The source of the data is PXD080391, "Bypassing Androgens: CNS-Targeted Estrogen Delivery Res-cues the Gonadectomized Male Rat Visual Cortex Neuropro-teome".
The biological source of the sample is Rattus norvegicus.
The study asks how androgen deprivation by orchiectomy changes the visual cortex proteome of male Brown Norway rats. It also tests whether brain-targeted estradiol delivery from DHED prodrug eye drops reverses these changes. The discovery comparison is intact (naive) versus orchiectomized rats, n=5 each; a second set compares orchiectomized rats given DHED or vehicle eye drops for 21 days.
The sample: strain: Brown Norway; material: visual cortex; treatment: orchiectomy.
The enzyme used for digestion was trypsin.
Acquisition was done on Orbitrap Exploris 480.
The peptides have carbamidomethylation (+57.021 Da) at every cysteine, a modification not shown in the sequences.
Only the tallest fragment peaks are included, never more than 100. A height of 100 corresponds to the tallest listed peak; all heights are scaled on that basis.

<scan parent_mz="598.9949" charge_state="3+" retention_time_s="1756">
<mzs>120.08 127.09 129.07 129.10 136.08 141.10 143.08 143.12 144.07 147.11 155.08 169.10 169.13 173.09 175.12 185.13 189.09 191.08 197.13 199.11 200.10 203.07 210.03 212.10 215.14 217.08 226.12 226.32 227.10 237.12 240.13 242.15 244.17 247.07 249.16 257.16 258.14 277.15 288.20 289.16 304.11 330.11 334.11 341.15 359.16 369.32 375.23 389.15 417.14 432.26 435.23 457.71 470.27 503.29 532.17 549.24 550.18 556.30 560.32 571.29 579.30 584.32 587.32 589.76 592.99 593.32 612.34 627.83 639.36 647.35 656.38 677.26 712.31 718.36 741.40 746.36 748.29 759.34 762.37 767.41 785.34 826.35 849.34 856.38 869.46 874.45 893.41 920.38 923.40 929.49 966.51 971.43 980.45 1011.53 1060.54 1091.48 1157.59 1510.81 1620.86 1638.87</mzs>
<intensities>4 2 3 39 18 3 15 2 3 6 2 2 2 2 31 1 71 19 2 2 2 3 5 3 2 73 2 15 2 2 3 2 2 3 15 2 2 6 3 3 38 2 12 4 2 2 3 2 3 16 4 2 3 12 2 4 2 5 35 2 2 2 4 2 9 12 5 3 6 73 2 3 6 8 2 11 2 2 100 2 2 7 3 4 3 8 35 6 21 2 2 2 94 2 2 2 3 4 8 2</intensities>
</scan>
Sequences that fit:
  QRTANLGAGAAQPLRDR, probability 0.90
Chemical formula: C73H127N29O24
Calculated monoisotopic mass: 1793.9609 Da
Bond coverage: 8 of 16
Observed mass: 1793.963 Da
Residues the ladder does not order: Q1-R2, T3-N5, A8-G9, P13-D16
Assigned peaks: 175.12 y1, 656.38 y5, 556.30 y11++, 1510.81 y15, 571.29 b5, 741.40 b7, 869.46 b9, 435.23 b9++, 1011.53 b11, 1620.86 b16, 639.36 y5-NH3, 767.41 y6-NH3, 966.51 y9-NH3, 592.99 p-H2O+++, 593.32 p-NH3+++
Apparently also in the isolation window: RQQEGFKPNYMENR (3+, m/z 599.62): 289.16 y2, 549.24 y4, 712.31 y5, 746.36 b6, 826.35 y6, 874.45 b7, 923.40 y7